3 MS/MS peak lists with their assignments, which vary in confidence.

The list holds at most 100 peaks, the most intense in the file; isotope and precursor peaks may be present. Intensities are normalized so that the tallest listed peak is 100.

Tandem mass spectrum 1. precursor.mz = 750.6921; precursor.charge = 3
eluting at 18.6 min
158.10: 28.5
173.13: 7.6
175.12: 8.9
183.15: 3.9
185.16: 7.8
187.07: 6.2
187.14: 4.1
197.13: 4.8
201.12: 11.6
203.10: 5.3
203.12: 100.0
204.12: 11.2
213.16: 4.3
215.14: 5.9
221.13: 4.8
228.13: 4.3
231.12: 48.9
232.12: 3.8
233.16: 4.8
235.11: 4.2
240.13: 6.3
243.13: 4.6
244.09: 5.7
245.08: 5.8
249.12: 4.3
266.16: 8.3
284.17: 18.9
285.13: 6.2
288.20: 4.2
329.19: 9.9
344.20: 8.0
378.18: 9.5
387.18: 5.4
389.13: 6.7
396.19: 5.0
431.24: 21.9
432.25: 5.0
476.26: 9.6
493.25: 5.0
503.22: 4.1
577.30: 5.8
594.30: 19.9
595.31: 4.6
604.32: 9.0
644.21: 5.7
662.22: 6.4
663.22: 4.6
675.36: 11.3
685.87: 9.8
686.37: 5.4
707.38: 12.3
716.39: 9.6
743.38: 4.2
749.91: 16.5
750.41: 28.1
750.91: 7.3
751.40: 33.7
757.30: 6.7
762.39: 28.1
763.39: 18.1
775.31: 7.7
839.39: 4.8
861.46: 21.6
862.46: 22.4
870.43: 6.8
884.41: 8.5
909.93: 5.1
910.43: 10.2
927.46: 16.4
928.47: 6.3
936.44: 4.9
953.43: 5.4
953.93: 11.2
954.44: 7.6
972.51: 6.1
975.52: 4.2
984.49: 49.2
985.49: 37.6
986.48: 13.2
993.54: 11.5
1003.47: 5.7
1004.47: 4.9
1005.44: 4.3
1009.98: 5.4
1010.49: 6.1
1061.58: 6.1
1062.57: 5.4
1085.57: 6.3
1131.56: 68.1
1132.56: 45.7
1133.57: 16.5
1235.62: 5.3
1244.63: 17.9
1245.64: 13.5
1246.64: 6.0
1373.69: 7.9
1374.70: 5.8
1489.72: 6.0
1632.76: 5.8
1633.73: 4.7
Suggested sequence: MVLSGEGSDELFGGYLYFHK via the M+1 peak, low; or MVLSGEGSDEIFGGYLYFHK via the M+1 peak, low
Annotated peaks (best match):
- internal LS-CO, 173.13
- internal VL-CO, 185.16
- internal GE, 187.07
- internal LS, 201.12
- a2, 203.12
- a2 13C, 204.12
- internal VL, 213.16
- internal EL-CO, 215.14
- b2, 231.12
- b2 13C, 232.12
- internal EL, 243.13
- internal GEG, 244.09
- internal DE, 245.08
- y2-H2O, 266.16
- y2, 284.17
- internal FH, 285.13
- b3, 344.20
- internal LSGE, 387.18
- internal EGSD, 389.13
- b4, 431.24
- y4, 594.30
- y5, 707.38
- y16(2+), 909.93
- y16(2+) 13C, 910.43
- y7, 927.46
- y7 13C, 928.47
- y17(2+), 953.43
- y17(2+) 13C, 953.93
- y8, 984.49
- y8 13C, 985.49
- y18(2+), 1009.98
- y9, 1131.56
- y9 13C, 1132.56
- y9 13C2, 1133.57
- y10, 1244.63
- y10 13C, 1245.64
- y10 13C2, 1246.64
- y11, 1373.69
- y11 13C, 1374.70
- y14, 1632.76

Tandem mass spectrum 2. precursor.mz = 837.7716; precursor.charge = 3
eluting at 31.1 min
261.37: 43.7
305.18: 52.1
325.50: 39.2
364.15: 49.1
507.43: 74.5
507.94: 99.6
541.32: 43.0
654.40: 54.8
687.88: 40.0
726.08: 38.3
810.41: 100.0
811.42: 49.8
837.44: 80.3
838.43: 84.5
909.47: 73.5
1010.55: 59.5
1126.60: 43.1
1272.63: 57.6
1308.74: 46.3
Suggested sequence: RGEPQIEVTFDLDADGILHVSAK via the M+1 peak, high
Annotated peaks:
- y3, 305.18
- internal TFD, 364.15
- y5, 541.32
- y6, 654.40
- b7, 810.41
- b7 13C, 811.42
- p(3+), 837.44
- b11, 1272.63

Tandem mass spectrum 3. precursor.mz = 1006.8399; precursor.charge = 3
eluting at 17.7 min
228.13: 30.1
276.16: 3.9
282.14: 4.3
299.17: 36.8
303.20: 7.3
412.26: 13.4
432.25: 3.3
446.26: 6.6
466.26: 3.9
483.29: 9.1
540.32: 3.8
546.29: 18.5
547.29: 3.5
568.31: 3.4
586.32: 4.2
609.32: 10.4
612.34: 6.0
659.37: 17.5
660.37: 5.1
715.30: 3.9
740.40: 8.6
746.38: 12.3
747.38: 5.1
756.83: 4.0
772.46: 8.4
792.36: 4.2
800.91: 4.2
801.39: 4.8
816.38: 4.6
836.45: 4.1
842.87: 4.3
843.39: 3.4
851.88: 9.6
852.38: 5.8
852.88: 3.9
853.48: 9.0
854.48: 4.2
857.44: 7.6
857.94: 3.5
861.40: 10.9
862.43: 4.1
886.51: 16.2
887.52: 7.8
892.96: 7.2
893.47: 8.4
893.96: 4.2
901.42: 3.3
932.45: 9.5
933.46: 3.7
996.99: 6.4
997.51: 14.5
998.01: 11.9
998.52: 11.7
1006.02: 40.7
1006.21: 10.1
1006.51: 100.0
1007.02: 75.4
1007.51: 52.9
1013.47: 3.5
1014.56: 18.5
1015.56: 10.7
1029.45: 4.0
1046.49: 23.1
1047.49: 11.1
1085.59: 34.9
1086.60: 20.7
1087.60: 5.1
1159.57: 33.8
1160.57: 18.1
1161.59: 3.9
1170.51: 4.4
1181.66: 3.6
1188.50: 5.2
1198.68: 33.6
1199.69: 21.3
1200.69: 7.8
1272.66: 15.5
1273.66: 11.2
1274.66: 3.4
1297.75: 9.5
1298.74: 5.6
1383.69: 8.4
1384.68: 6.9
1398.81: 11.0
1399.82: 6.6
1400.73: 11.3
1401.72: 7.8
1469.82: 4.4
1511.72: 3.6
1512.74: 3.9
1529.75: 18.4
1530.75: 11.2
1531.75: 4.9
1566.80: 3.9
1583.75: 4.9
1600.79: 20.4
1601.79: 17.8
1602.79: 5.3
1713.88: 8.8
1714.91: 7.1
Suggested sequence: EVASKAN[Deamidated]DEAGDGTTTATVLAQNIINEGVK via the M+1 peak, high
Annotated peaks:
- b3-H2O, 282.14
- y3, 303.20
- internal VLAQ, 412.26
- y4, 432.25
- y5, 546.29
- y5 13C, 547.29
- b6-H2O, 568.31
- b6, 586.32
- y6, 659.37
- y6 13C, 660.37
- b15-H2O(2+), 715.30
- y7, 772.46
- b8, 816.38
- b18-H2O(2+), 851.88
- b18-H2O(2+) 13C, 852.38
- b18-H2O(2+) 13C2, 852.88
- y8, 886.51
- y8 13C, 887.52
- b19-H2O(2+), 901.42
- y9, 1014.56
- y9 13C, 1015.56
- y10, 1085.59
- y10 13C, 1086.60
- y10 13C2, 1087.60
- y11-NH3, 1181.66
- b12, 1188.50
- y11, 1198.68
- y11 13C, 1199.69
- y11 13C2, 1200.69
- y12, 1297.75
- y13, 1398.81
- y13 13C, 1399.82
- y14, 1469.82

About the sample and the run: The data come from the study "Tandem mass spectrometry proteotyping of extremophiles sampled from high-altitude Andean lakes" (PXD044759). Cells grown in liquid culture; proteins loaded on SP3 beads, reduced, alkylated and trypsin-digested; peptides analysed by shotgun LC-MS/MS on a Q Exactive HF. Recorded for this sample: organism: unclassified Chromatiaceae bacterium; strain: isolate SS13; material: cells. The digest was prepared with trypsin. Tandem mass spectra were obtained on Q Exactive HF.